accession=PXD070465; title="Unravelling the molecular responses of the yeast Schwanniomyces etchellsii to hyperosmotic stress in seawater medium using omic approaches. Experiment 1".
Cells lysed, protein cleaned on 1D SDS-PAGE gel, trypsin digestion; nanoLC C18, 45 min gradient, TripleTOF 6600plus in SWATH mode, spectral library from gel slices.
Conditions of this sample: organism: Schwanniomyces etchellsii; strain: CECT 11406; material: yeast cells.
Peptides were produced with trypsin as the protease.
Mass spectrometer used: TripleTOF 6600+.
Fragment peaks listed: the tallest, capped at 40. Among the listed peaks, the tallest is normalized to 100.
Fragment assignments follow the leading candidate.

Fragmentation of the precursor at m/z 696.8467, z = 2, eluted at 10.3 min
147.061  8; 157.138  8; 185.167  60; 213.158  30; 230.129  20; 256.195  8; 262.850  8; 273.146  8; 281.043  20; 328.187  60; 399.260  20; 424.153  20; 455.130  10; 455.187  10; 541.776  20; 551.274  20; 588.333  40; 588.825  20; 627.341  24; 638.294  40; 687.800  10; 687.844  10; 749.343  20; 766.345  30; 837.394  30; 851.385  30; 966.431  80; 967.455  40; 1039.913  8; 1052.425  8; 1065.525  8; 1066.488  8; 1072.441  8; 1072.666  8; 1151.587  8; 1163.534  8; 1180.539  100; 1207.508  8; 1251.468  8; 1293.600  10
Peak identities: y5 551.27; y6 +S 638.29; y7 +Q 766.35; y8 +A 837.39; y9 +E 966.43; y10 +V 1065.53; y11 +D 1180.54; y12 +L 1293.60; b2 +VL 213.16; b3 +D 328.19; b6 +VEA 627.34; y7-NH3 749.34; a2 185.17; p-H2O 2+ 687.84
ID: VLDVEAQSTSDTK
Estimated confidence: 99%
Other possibilities: n/a
Mods: none; Chemical formula: C57H97N15O25; Theoretical neutral mass: 1391.6780 Da; Mass error: +0.6 ppm; Cleavages seen: 8 of 12; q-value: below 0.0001; Observed mass: 1391.679 Da